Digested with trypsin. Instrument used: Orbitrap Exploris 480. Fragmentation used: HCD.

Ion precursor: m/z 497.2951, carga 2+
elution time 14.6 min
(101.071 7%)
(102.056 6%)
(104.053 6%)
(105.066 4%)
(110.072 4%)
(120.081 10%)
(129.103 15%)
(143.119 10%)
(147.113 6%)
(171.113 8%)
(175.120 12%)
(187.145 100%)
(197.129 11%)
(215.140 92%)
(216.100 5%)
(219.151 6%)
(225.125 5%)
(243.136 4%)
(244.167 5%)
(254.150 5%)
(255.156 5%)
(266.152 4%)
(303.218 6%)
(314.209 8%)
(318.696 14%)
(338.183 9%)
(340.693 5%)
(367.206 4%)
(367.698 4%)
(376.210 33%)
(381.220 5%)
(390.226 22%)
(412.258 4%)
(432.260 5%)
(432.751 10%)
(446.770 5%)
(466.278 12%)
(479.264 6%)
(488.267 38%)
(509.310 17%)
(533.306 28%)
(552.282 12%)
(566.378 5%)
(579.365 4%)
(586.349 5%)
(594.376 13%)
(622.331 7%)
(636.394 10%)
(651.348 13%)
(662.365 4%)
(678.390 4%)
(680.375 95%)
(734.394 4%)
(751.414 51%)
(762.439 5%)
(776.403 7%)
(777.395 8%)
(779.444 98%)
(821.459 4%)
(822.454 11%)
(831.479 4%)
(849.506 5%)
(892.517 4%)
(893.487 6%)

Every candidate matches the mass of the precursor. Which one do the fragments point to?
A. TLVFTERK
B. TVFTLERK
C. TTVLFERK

Option A. Looking at matched b and y ions, we get 12 for A, 5 for B and 5 for C.

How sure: 99%
Peak assignments: 102.056 Imm-E, 120.081 Imm-F, 129.103 y1-H2O, 147.113 y1, 187.145 a2, 197.129 b2-H2O, 215.140 b2, 303.218 y2, 314.209 b3, 340.693 y5²⁺, 381.220 y6-H2O²⁺, 390.226 y6²⁺, 432.260 y3, 446.770 y7²⁺, 533.306 y4, 662.365 y5-H2O, 680.375 y5, 779.444 y6, 892.517 y7